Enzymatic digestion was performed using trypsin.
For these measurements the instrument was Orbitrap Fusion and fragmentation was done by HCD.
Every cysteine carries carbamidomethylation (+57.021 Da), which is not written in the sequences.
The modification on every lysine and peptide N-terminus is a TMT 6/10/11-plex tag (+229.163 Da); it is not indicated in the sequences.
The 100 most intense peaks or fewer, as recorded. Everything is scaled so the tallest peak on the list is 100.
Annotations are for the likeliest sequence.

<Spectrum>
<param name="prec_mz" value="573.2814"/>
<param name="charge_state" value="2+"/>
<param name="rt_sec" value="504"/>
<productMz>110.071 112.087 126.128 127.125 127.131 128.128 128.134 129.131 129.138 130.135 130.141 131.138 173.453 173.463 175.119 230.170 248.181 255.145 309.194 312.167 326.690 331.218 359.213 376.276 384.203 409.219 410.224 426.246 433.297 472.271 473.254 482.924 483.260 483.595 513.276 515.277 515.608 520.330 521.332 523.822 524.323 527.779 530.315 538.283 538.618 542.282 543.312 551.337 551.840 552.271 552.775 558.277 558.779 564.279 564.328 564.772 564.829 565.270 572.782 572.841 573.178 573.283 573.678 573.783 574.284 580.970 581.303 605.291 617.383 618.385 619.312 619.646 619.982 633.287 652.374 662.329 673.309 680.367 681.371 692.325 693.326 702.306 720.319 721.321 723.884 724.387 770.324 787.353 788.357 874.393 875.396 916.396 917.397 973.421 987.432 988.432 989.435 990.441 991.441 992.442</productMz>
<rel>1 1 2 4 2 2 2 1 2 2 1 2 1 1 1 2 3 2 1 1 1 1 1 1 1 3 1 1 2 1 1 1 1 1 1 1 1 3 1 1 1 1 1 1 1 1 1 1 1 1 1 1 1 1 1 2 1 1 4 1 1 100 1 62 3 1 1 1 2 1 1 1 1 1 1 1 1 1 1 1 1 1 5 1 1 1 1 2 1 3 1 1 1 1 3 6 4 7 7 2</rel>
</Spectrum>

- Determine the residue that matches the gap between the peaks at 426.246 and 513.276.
  The peaks are 87.030 apart, matching serine (S) with residue mass 87.032.

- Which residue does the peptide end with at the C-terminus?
  The residue is arginine (R).

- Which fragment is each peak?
  y1 175.12; y4 426.25; y5 513.28; y6 673.31; y7 787.35; b1 359.21; b2 473.25; b3 633.29; b4 720.32; b6 874.39; y2-NH3 255.15; y3-NH3 312.17; y4-NH3 409.22; y7-NH3 770.32; b4-H2O 702.31; a1 331.22; a3 605.29; a4 692.33; precursor-H2O²⁺ 564.28; precursor-NH3²⁺ 564.77; precursor²⁺ 573.28; imm. R-NH3 112.09; tag ion 230.17; reporter 126.13; reporter 127.13; reporter 127.13; reporter 128.13; reporter 128.13; reporter 129.13; reporter 129.14; reporter 130.14; reporter 130.14; reporter 131.14; y4-NH3 13C 410.22; precursor-NH3²⁺ 13C 565.27; precursor²⁺ 13C 573.78; precursor²⁺ 13C2 574.28; a4 13C 693.33; b4 13C 721.32; y7 13C 788.36; b6 13C 875.40

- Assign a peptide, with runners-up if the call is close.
  ENCSPGPR, probability 99%

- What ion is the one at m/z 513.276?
  m/z 513.276 = y5; the last 5 residues (SPGPR), charge 1+.

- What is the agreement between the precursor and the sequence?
  A theoretical m/z of 573.2822 puts the error at -1.4 ppm.

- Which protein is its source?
  Ciliary microtubule associated protein 1A (CIMAP1A, Q96PU9), residues 62 to 69.